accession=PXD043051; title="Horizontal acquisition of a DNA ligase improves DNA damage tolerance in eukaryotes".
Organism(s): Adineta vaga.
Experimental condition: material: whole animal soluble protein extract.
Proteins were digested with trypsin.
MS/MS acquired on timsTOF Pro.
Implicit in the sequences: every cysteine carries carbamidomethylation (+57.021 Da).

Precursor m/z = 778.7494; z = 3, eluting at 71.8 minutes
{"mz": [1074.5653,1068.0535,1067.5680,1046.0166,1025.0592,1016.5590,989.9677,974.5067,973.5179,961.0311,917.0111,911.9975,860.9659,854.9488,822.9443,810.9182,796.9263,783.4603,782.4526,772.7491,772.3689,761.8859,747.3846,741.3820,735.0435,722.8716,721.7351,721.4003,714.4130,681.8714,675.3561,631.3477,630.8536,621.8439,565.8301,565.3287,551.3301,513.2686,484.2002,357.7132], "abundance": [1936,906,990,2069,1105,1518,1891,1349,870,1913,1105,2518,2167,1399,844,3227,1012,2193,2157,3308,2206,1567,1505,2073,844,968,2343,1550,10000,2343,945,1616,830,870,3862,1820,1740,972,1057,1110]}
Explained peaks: 714.4130 -> y6, 357.7132 -> y6^2+, 973.5179 -> y8, 1074.5653 -> y9, 854.9488 -> y14^2+, 961.0311 -> y16^2+, 1025.0592 -> y17^2+, 721.4003 -> y18^3+, 513.2686 -> b5, 782.4526 -> b7, 1016.5590 -> b9, 565.3287 -> b10^2+, 630.8536 -> b11^2+, 810.9182 -> b14^2+, 621.8439 -> b11-H2O^2+, 772.7491 -> parent-H2O^3+, 721.7351 -> y18^3+ 13C, 783.4603 -> b7 13C
First choice: GDLQVLRPHLMTCVPTILDR
ID confidence: 99%
Mods: only the fixed ones
Formula: C101H172N30O29S2
Calculated monoisotopic mass: 2333.2348 Da